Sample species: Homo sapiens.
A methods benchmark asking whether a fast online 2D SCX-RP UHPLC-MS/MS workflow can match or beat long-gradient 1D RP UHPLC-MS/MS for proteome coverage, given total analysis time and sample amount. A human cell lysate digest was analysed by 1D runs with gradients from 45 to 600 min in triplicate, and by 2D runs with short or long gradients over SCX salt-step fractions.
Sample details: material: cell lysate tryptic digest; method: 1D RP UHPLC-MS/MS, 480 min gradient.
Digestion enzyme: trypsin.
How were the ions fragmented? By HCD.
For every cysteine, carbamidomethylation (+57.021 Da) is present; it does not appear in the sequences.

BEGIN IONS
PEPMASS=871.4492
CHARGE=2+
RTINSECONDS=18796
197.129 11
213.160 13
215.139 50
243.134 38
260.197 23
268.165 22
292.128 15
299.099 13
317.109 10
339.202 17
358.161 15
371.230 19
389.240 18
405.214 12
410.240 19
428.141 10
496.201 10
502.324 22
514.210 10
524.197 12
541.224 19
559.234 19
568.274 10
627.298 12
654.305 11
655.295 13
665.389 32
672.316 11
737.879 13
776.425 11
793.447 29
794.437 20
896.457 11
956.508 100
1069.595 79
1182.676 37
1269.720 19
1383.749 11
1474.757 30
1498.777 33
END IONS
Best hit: IEDNSLLYQYLEIK selected as M+1 (fairly high, 90%)
PTMs: none
Formula: C80H125N17O26
Calculated monoisotopic mass: 1739.8982 Da
Matched intensity: 76%
Cleavages seen: 11 of 13
Order not fixed by the main ion series: I1-E2, I13-K14
Fragment matches:
215.14: a2
243.13: b2
260.20: y2
292.13: internal YQ
299.10: internal DNS-H2O
317.11: internal DNS
358.16: b3
371.23: y3-H2O
389.24: y3
405.21: internal LYQ
502.32: y4
541.22: b5-H2O
559.23: b5
568.27: internal LYQY
654.31: b6-H2O
655.30: b6-NH3
665.39: y5
672.32: b6
776.43: y6-NH3
793.45: y6
956.51: y7
1069.60: y8
1182.68: y9
1269.72: y10
1383.75: y11
1498.78: y12